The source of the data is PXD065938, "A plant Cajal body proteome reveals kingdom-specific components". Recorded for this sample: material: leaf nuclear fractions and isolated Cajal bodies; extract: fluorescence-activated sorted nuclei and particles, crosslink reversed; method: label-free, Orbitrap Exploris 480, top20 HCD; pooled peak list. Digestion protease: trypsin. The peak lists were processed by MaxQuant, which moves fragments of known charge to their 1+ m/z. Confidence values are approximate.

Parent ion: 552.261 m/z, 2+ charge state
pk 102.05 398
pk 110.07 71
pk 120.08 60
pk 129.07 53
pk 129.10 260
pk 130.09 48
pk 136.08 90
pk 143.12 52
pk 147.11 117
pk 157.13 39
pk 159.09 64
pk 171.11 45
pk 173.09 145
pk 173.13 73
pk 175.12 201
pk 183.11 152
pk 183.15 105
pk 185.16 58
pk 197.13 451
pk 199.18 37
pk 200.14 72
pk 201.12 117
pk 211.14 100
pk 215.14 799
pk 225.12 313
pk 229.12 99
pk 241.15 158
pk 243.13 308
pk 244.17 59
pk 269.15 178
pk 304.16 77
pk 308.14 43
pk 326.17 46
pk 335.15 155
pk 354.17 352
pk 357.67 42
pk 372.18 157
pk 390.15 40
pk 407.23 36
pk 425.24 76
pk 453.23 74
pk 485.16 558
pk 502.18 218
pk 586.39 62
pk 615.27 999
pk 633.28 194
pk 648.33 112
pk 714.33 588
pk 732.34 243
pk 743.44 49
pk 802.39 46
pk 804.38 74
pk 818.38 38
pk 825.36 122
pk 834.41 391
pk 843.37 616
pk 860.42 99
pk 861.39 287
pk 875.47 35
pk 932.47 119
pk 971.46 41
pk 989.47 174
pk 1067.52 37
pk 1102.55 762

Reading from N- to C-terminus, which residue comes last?
Arginine (R)

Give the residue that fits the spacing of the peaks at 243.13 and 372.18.
gap=129.05; residue=glutamate (E); residue mass=129.04

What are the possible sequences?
{"ELENQWER": "strong"}

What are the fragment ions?
  102.05 a1
  159.09 imm. W
  175.12 y1
  215.14 a2
  225.12 b2-H2O
  243.13 b2
  304.16 y2
  354.17 b3-H2O
  357.67 y5-H2O 2+
  372.18 b3
  714.33 y5-H2O
  732.34 y5
  843.37 y6-H2O
  861.39 y6

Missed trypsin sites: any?
Missed sites: 0.

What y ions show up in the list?
y1, y2, y5 and y6.

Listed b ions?
b2 and b3.

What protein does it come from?
Uncharacterized protein LOC142169696 (LOC142169696, A0AC58SRU7, Nicotiana tabacum), residues 70 to 77.